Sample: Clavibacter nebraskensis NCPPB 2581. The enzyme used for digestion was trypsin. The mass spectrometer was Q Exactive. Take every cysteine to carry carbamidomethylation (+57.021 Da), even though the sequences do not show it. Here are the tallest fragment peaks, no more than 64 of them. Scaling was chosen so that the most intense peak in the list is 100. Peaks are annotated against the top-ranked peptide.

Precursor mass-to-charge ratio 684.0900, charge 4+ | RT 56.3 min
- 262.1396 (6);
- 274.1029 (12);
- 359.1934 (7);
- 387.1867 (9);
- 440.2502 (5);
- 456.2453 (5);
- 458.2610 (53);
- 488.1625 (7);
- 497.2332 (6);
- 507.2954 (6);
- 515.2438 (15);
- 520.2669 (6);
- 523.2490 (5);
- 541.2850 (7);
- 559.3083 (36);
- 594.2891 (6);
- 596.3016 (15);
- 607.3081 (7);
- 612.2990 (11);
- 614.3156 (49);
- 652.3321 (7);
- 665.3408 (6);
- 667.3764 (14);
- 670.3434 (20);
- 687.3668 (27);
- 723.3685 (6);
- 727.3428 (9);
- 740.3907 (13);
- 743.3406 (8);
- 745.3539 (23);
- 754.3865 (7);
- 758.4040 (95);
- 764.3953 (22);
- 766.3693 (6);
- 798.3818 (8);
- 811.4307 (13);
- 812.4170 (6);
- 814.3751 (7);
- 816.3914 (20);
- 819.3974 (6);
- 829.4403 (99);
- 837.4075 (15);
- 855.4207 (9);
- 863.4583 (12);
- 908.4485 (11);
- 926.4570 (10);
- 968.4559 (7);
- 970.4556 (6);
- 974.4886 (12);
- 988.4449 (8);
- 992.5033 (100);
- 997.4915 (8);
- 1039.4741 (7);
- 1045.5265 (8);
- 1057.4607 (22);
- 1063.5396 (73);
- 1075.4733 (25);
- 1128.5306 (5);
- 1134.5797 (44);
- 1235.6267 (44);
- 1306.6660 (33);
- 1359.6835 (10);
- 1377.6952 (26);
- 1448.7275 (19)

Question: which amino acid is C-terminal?
Lysine [K].

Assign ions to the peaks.
262.1396 y2 | 274.1029 b3 | 359.1934 a4 | 387.1867 b4 | 440.2502 y4-H2O | 456.2453 internal DIQV | 458.2610 y4 | 497.2332 b5-H2O | 515.2438 b5 | 559.3083 y5 | 596.3016 b6-H2O | 614.3156 b6 | 670.3434 y6-NH3 | 687.3668 y6 | 727.3428 b7-H2O | 740.3907 y7-H2O | 745.3539 b7 | 758.4040 y7 | 798.3818 b8-H2O | 811.4307 y8-H2O | 812.4170 y8-NH3 | 816.3914 b8 | 829.4403 y8 | 974.4886 y9-H2O | 988.4449 b10 | 992.5033 y9 | 1045.5265 y10-H2O | 1057.4607 b11-H2O | 1063.5396 y10 | 1075.4733 b11 | 1134.5797 y11 | 1235.6267 y12 | 1306.6660 y13 | 1359.6835 y14-H2O | 1377.6952 y14 | 1448.7275 y15

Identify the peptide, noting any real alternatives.
SADIQVMAGDSPLAAATAAYAAQTPVDK (99%)

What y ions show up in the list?
y2, y4, y5, y6, y7, y8, y9, y10, y11, y12, y13, y14 and y15.

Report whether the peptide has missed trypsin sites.
There are none.

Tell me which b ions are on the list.
b3, b4, b5, b6, b7, b8, b10 and b11.

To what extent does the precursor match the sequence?
The calculated m/z comes out at 684.0905, for an error of -0.7 ppm.